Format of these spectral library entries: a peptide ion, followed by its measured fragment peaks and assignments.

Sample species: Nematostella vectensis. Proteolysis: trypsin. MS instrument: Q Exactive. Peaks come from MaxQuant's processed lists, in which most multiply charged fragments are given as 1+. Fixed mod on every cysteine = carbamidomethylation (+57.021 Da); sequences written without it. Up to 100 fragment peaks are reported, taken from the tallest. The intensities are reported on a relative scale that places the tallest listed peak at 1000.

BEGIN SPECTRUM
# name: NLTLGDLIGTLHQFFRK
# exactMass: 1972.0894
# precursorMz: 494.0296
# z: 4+
|| ProductMz || INTENSITY || label ||
|| 155.118 || 32 ||  ||
|| 183.113 || 30 ||  ||
|| 187.144 || 211 || int LT-CO ||
|| 200.139 || 195 || a2 ||
|| 211.108 || 30 || b2-NH3 ||
|| 215.139 || 47 || int LT ||
|| 228.134 || 80 || b2 ||
|| 254.149 || 26 ||  ||
|| 286.139 || 66 || int LGD ||
|| 310.213 || 47 ||  ||
|| 311.170 || 83 || b3-H2O ||
|| 329.181 || 36 || b3 ||
|| 367.692 || 34 ||  ||
|| 387.187 || 75 || int TLGD ||
|| 409.218 || 21 || int GTLH ||
|| 464.255 || 21 ||  ||
|| 469.251 || 27 ||  ||
|| 482.260 || 23 || b5-NH3 ||
|| 500.264 || 26 ||  ||
|| 503.267 || 71 ||  ||
|| 510.256 || 25 ||  ||
|| 597.342 || 106 ||  ||
|| 614.315 || 34 || b6 ||
|| 614.851 || 24 || y10-H2O++ ||
|| 617.355 || 23 ||  ||
|| 709.388 || 42 || b7-H2O ||
|| 725.411 || 221 || y5 ||
|| 727.403 || 22 || b7 ||
|| 728.399 || 26 ||  ||
|| 734.371 || 27 ||  ||
|| 862.466 || 292 || y6 ||
|| 940.959 || 20 ||  ||
|| 1115.606 || 301 || y9-H2O ||
|| 1133.621 || 1000 || y9 ||
|| 1246.708 || 184 || y10 ||
|| 1531.834 || 179 || y13 ||
END SPECTRUM
Probability: 99%

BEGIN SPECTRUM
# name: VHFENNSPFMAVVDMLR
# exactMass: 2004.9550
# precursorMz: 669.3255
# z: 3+
|| ProductMz || INTENSITY || label ||
|| 143.118 || 156 || int AV-CO ||
|| 147.113 || 50 ||  ||
|| 158.093 || 36 || y1-NH3 ||
|| 159.092 || 117 ||  ||
|| 166.062 || 47 ||  ||
|| 169.098 || 31 ||  ||
|| 169.134 || 85 ||  ||
|| 171.113 || 74 || int AV ||
|| 171.149 || 40 ||  ||
|| 173.128 || 59 ||  ||
|| 175.091 || 35 || int MA-CO ||
|| 175.119 || 238 || y1 ||
|| 183.149 || 36 ||  ||
|| 187.108 || 31 || int VD-CO ||
|| 187.143 || 71 ||  ||
|| 197.128 || 55 ||  ||
|| 199.181 || 29 ||  ||
|| 201.123 || 77 ||  ||
|| 203.085 || 54 || int MA ||
|| 211.144 || 41 ||  ||
|| 215.103 || 51 || int VD ||
|| 215.139 || 61 ||  ||
|| 217.134 || 268 || int PF-CO ||
|| 218.152 || 18 ||  ||
|| 220.108 || 55 ||  ||
|| 227.176 || 54 ||  ||
|| 228.135 || 19 ||  ||
|| 229.118 || 25 ||  ||
|| 237.135 || 204 || b2 ||
|| 243.134 || 35 ||  ||
|| 244.165 || 61 ||  ||
|| 245.076 || 31 ||  ||
|| 245.129 || 216 || int PF ||
|| 247.075 || 31 || int DM ||
|| 261.159 || 46 ||  ||
|| 271.176 || 55 || y2-NH3 ||
|| 288.203 || 41 || y2 ||
|| 298.140 || 33 ||  ||
|| 302.153 || 38 || int MAV ||
|| 325.186 || 53 ||  ||
|| 358.208 || 37 ||  ||
|| 374.244 || 19 ||  ||
|| 375.247 || 47 ||  ||
|| 376.167 || 66 || int PFM ||
|| 384.203 || 147 || b3 ||
|| 419.244 || 458 || y3 ||
|| 444.245 || 132 ||  ||
|| 447.208 || 68 || int PFMA ||
|| 513.246 || 83 || b4 ||
|| 517.244 || 34 || y4-NH3 ||
|| 528.229 || 67 || b9-NH3++ ||
|| 534.271 || 476 || y4 ||
|| 568.346 || 231 ||  ||
|| 591.312 || 51 ||  ||
|| 592.237 || 62 ||  ||
|| 616.309 || 32 || y5-NH3 ||
|| 621.283 || 18 ||  ||
|| 627.286 || 117 || b5 ||
|| 633.339 || 1000 || y5 ||
|| 635.329 || 74 ||  ||
|| 639.382 || 19 ||  ||
|| 724.309 || 87 || b6-NH3 ||
|| 732.407 || 841 || y6 ||
|| 741.333 || 273 || b6 ||
|| 748.384 || 47 ||  ||
|| 751.407 || 19 ||  ||
|| 754.382 || 41 ||  ||
|| 765.323 || 22 ||  ||
|| 782.349 || 44 ||  ||
|| 793.322 || 107 ||  ||
|| 793.330 || 34 ||  ||
|| 800.367 || 106 || a7 ||
|| 803.443 || 997 || y7 ||
|| 810.351 || 861 || b7-H2O ||
|| 828.363 || 583 || b7 ||
|| 830.380 || 35 ||  ||
|| 841.408 || 123 ||  ||
|| 854.358 || 21 ||  ||
|| 880.393 || 101 ||  ||
|| 907.400 || 106 || b8-H2O ||
|| 925.418 || 93 || b8 ||
|| 930.422 || 23 ||  ||
|| 934.483 || 656 || y8 ||
|| 940.476 || 48 ||  ||
|| 968.471 || 44 ||  ||
|| 1027.480 || 76 ||  ||
|| 1044.489 || 100 || a9 ||
|| 1054.477 || 32 || b9-H2O ||
|| 1055.447 || 60 ||  ||
|| 1056.466 || 40 ||  ||
|| 1072.485 || 625 || b9 ||
|| 1081.551 || 313 || y9 ||
|| 1178.611 || 404 || y10 ||
|| 1186.511 || 24 ||  ||
|| 1195.740 || 32 ||  ||
|| 1203.530 || 107 || b10 ||
|| 1257.533 || 36 || b11-NH3 ||
|| 1259.694 || 23 ||  ||
|| 1274.554 || 84 ||  ||
|| 1274.564 || 70 || b11 ||
END SPECTRUM
Probability: 99%